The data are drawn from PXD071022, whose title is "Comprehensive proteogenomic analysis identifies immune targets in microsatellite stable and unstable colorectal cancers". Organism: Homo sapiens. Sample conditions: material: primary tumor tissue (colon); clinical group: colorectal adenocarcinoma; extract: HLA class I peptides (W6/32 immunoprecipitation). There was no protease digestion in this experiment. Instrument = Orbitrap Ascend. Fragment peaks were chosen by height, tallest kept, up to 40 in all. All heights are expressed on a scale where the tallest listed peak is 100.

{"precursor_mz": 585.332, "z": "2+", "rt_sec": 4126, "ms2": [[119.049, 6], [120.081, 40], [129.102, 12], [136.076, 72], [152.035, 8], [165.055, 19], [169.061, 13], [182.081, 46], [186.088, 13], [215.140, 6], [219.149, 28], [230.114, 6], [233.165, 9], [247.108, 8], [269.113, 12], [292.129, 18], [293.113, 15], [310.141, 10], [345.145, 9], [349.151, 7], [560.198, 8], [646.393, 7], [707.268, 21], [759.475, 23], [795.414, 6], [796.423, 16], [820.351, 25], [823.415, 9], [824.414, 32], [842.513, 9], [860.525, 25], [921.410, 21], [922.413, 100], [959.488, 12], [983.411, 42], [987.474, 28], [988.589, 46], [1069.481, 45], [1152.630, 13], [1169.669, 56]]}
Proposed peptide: KKFLELTQY - 75%; KLYQLLTQY - 20%
Precursor neutral mass: 1168.649 Da
Annotation, assuming the first:
| m/z | ion |
|---|---|
| 120.081 | immonium F |
| 136.076 | immonium Y |
| 182.081 | y1 |
| 292.129 | y2-H2O |
| 293.113 | y2-NH3 |
| 310.141 | y2 |
| 646.393 | b5 |
| 759.475 | b6 |
| 842.513 | b7-H2O |
| 860.525 | b7 |
| 988.589 | b8 |